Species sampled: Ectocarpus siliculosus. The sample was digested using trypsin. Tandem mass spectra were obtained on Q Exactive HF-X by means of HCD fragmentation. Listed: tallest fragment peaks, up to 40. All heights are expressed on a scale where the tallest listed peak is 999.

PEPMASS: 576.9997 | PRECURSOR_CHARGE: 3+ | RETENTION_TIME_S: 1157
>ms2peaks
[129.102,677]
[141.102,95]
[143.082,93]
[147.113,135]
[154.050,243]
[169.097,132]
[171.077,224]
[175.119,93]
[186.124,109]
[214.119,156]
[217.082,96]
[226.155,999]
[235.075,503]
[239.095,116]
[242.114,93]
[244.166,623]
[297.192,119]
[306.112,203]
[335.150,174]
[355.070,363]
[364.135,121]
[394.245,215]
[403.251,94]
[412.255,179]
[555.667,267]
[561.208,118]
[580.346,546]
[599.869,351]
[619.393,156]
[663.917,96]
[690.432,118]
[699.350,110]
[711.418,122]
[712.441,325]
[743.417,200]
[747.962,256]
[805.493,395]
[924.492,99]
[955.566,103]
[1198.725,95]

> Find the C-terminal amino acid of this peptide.
It is lysine (K).

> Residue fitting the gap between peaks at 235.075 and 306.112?
Between the peaks lies a gap of 71.037, matching alanine (A), for which the residue mass is 71.037.

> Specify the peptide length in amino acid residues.
Number of residues: 17.

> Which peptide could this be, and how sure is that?
SM[Oxidation]APKPAPKPKPAPAPK
How sure: 99%

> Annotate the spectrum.
129.102 y1-H2O
141.102 int(AP-CO)
147.113 y1
169.097 int(AP)
171.077 b2-CH4SO
226.155 y2-H2O
235.075 b2
242.114 b3-CH4SO
244.166 y2
297.192 y3-H2O
306.112 b3
394.245 y4-H2O
403.251 y8^2
412.255 y4
555.667 parent-CH4SO^3
580.346 y6
599.869 y12^2
619.393 int(PKPAPK)
663.917 y13^2
699.350 b7
712.441 y14^2
743.417 b15^2
747.962 y15^2
805.493 y8
924.492 b9
1198.725 y12

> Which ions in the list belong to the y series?
y1, y2, y4, y6, y8, y12, y13, y14 and y15.

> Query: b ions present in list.
b2, b3, b7, b9 and b15.